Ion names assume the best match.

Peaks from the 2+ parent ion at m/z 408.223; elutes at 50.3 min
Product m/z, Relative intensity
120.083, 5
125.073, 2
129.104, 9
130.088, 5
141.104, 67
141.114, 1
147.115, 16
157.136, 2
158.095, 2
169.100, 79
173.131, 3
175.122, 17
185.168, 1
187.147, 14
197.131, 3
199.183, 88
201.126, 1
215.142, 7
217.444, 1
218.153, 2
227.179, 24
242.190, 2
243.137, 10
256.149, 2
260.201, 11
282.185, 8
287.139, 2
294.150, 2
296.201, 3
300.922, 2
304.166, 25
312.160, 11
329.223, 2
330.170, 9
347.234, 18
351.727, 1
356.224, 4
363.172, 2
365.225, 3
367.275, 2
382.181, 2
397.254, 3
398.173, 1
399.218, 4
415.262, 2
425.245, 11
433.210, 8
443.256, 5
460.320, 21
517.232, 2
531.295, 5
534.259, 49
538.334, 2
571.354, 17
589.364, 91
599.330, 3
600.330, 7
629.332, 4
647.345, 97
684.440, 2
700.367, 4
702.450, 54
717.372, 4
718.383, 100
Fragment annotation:
141.10,a2
158.10,y1-NH3
169.10,b2
175.12,y1
187.15,internal LT-CO
197.13,internal LT-H2O
215.14,internal LT
282.19,b3
287.14,y2-NH3
304.17,y2
365.23,b4-H2O
399.22,precursor-H2O 2+
433.21,y3
517.23,y4-NH3
534.26,y4
629.33,y5-H2O
647.35,y5
700.37,y6-H2O
718.38,y6
Rank 1: PALTEER
Confidence: very strong, 99%
Alternative assignments: n/a
Modifications: none
Calculated monoisotopic mass: 814.4185 Da
Bond coverage: 6 of 6
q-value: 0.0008
Protein match: Ribosome-recycling factor (frr, A0A1D2L3J1)
Residues: 103-109
Organism: Brochothrix thermosphacta
Cleavage: one end was not made by the enzyme

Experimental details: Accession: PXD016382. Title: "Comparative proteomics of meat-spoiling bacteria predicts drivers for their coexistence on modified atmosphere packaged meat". Sample details: material: bacterial cells; medium: meat simulation medium; time: exponential growth phase. The digesting enzyme was trypsin. Recorded with HCD fragmentation (instrument: Q Exactive HF-X).